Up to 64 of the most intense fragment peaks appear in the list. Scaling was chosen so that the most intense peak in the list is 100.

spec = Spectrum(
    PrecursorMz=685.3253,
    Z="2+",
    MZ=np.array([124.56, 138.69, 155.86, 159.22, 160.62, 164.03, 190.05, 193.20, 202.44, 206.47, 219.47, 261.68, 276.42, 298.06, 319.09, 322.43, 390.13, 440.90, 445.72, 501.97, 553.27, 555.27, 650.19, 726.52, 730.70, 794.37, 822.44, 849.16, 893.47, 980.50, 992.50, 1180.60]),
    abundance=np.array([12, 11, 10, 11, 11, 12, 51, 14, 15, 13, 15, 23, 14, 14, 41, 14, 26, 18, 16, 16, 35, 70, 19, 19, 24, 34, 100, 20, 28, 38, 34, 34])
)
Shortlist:
- (ac)-M(ox)EASAGLVAGSYR - high
PTMs: acetylation on the N-terminus and oxidation on M1
Chemical formula: C57H92N16O21S
Calculated mass: 1368.6344 Da
Share of listed intensity explained: 44%
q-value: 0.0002
From protein: Cellulose synthase A catalytic subunit 1 [UDP-forming] (CESA1, O48946)
Location: 1-13
Order not shown by the fragments: G6-V8, A9-R13
Explained peaks: b1 190.05 | b2 319.09 | b3 390.13 | y5 553.27 | y8 822.44 | y9 893.47 | y10 980.50 | y12 1180.60

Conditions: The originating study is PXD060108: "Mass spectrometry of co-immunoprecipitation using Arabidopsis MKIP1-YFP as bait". Material from Arabidopsis thaliana was analysed. Sample conditions: strain: Col-0; extract: anti-YFP co-immunoprecipitate. Digest: trypsin. Mass spectrometer: Q Exactive. Where isotope peaks gave a fragment's charge, it was converted to its singly charged m/z.